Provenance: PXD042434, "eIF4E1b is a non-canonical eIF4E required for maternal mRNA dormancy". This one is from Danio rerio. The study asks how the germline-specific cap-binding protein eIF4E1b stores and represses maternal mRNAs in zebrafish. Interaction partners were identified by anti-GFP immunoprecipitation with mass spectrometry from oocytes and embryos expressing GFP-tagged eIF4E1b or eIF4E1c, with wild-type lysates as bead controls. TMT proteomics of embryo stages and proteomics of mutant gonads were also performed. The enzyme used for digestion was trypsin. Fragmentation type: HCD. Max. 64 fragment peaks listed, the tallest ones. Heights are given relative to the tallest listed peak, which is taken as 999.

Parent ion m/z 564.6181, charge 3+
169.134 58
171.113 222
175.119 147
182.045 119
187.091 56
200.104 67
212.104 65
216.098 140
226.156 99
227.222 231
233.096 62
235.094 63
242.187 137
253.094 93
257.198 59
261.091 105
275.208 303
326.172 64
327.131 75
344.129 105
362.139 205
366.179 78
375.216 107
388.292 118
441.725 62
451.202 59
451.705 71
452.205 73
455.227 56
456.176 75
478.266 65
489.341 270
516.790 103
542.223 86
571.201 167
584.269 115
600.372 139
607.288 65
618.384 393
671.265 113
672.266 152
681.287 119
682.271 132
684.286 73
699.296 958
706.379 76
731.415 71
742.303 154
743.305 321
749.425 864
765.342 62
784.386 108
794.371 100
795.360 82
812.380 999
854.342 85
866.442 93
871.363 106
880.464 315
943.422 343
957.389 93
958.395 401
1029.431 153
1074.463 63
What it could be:
* KPNDEDLMMETLKK - 0.99
Mods: none
Elemental formula: C71H122N18O25S2
Calculated monoisotopic mass: 1690.8270 Da
Precursor error: +3.2 ppm
Bonds covered: 10 of 13
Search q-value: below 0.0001
Organism: Danio rerio
Neutral mass: 1690.832 Da
Order not fixed by the main ion series: K1-P2, N3-D4
Marked peaks: 275.208: y2; 388.292: y3; 489.341: y4; 618.384: y5; 749.425: y6; 375.216: y6++; 880.464: y7; 226.156: b2; 455.227: b4; 584.269: b5; 699.296: b6; 812.380: b7; 943.422: b8; 1074.463: b9; 257.198: y2-H2O; 600.372: y5-H2O; 731.415: y6-H2O; 681.287: b6-H2O; 682.271: b6-NH3; 794.371: b7-H2O; 795.360: b7-NH3; 784.386: a7; 212.104: internal PN; 233.096: internal ME-CO; 242.187: internal LK; 261.091: internal ME; 327.131: internal PND; 344.129: internal MET-H2O; 362.139: internal MET; 456.176: internal PNDE; 571.201: internal PNDED; 684.286: internal PNDEDL